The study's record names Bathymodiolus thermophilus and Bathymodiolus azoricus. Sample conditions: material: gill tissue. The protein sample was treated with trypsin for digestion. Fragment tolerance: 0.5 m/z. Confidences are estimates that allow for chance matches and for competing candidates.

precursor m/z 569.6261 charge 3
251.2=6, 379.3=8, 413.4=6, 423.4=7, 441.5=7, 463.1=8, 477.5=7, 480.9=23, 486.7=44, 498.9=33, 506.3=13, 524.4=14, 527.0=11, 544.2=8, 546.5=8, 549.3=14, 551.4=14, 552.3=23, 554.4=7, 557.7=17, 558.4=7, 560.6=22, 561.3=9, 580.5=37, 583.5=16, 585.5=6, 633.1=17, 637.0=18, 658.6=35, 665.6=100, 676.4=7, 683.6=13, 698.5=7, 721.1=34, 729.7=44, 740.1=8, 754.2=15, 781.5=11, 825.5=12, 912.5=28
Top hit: EVLTVGALVADDTTM(ox)R
Match confidence: 99%
Also possible: none in contention
Calculated monoisotopic mass: 1705.8557 Da | Error: +0.5 ppm | Intensity explained: 19% | Bonds covered: 8 of 15 | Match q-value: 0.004 | Precursor neutral mass: 1705.856 Da | Residues the ladder does not order: E1-V2, V5-L8, T14-R16
Fragment matches: {"y3": 423.4, "y4": 524.4, "y6": 754.2, "y7": 825.5, "y7++": 413.4, "y8++": 463.1, "y12++": 633.1, "y13++": 683.6, "y14++": 740.1, "b10++": 477.5, "y4-H2O": 506.3, "y11++ or b12-H2O++": 583.5}